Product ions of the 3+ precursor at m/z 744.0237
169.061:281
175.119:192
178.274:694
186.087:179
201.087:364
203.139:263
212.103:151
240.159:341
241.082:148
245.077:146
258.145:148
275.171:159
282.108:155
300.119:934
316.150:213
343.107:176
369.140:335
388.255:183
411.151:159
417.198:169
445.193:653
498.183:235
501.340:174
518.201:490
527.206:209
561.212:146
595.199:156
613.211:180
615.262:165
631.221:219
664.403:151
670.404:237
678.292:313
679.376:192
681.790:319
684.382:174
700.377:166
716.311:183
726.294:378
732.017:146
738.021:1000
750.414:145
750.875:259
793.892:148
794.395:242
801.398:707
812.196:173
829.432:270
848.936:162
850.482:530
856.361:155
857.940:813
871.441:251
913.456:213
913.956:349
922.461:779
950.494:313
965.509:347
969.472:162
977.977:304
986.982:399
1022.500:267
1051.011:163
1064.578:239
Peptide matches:
1) EGAEELTAVDIVDWYLLQK with a calcium ion in place of two protons (+37.947 Da); the site is not settled: 0.90
Peak annotations: 738.021 = prec-H2O 3+ | 857.940 = y14 2+ | 922.461 = y15 2+ | 801.398 = y13 2+ | 850.482 = y6 | 986.982 = y16 2+ | 201.087 = int AE | 913.956 = y15-NH3 2+ | 965.509 = y7 | 369.140 = b4-H2O | 977.977 = y16-H2O 2+ | 169.061 = b2-H2O | 1022.500 = y17 2+ | 750.875 = y12 2+ | 1064.578 = y8 | 498.183 = b5-H2O | 913.456 = y15-H2O 2+ | 388.255 = y3 | 501.340 = y4 | 1051.011 = y18 2+ | 848.936 = y14-H2O 2+ | 275.171 = y2 | 664.403 = y5 | 258.145 = y2-NH3

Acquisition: Species sampled: Saccharomyces cerevisiae. Conditions of this sample: run type: fraction series; material: purified MCM2-7 double hexamer-Sld3/Sld7 protein complex; treatment: BS3 crosslinking; dose: 5 mM BS3; extract: tryptic peptides, size exclusion enriched crosslinked peptides; fraction: SEC fraction 7. The digestion used trypsin. Data acquired on Orbitrap Fusion Lumos.